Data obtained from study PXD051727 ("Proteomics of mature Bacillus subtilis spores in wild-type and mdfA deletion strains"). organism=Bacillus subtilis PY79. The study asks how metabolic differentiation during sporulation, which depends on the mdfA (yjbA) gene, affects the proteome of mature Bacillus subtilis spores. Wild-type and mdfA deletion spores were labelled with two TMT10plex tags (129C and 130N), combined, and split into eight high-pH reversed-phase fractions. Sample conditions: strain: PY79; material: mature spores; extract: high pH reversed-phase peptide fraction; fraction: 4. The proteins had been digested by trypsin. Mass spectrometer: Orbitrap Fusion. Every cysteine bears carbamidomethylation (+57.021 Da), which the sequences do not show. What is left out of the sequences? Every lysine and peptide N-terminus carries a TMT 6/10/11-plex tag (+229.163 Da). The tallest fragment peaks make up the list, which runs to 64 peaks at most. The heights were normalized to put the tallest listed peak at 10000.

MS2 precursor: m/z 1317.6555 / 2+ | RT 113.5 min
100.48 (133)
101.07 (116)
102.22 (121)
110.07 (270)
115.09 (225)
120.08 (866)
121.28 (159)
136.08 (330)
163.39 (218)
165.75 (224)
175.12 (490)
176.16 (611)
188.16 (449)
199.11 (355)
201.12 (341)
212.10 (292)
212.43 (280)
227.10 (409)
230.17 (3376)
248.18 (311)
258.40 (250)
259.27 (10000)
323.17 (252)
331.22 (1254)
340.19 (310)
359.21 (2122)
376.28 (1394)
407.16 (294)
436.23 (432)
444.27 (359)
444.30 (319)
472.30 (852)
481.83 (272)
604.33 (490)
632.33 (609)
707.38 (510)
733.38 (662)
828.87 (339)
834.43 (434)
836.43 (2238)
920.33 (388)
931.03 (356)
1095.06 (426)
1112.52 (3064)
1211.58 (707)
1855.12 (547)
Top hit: ELCTTYDVLM[+15.9949]IVDEVATGFGR
Posterior probability: 0.99
Calculated monoisotopic mass: 2633.2920 Da
Precursor mass error: +1.7 ppm
Bond coverage: 11 of 20
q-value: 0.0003
From protein: L-Lysine--8-amino-7-oxononanoate transaminase (bioK, P53555)
Position in protein: 239-259
Precursor neutral mass: 2633.296 Da
Ion assignments:
100.48 (133) "unassigned"
101.07 (116) "unassigned"
102.22 (121) "unassigned"
110.07 (270) "unassigned"
115.09 (225) "unassigned"
120.08 (866) "immonium F"
121.28 (159) "unassigned"
136.08 (330) "immonium Y"
163.39 (218) "unassigned"
165.75 (224) "unassigned"
175.12 (490) "y(1)"
176.16 (611) "unassigned"
188.16 (449) "unassigned"
199.11 (355) "unassigned"
201.12 (341) "unassigned"
212.10 (292) "unassigned"
212.43 (280) "unassigned"
227.10 (409) "unassigned"
230.17 (3376) "intact tag"
248.18 (311) "unassigned"
258.40 (250) "unassigned"
259.27 (10000) "unassigned"
323.17 (252) "unassigned"
331.22 (1254) "a(1)"
340.19 (310) "unassigned"
359.21 (2122) "b(1)"
376.28 (1394) "unassigned"
407.16 (294) "unassigned"
436.23 (432) "y(4)"
444.27 (359) "unassigned"
444.30 (319) "a(2)"
472.30 (852) "b(2)"
481.83 (272) "unassigned"
604.33 (490) "a(3)"
632.33 (609) "b(3)"
707.38 (510) "y(7)"
733.38 (662) "b(4)"
828.87 (339) "unassigned"
834.43 (434) "b(5)"
836.43 (2238) "y(8)"
920.33 (388) "unassigned"
931.03 (356) "unassigned"
1095.06 (426) "unassigned"
1112.52 (3064) "b(7)"
1211.58 (707) "b(8)"
1855.12 (547) "unassigned"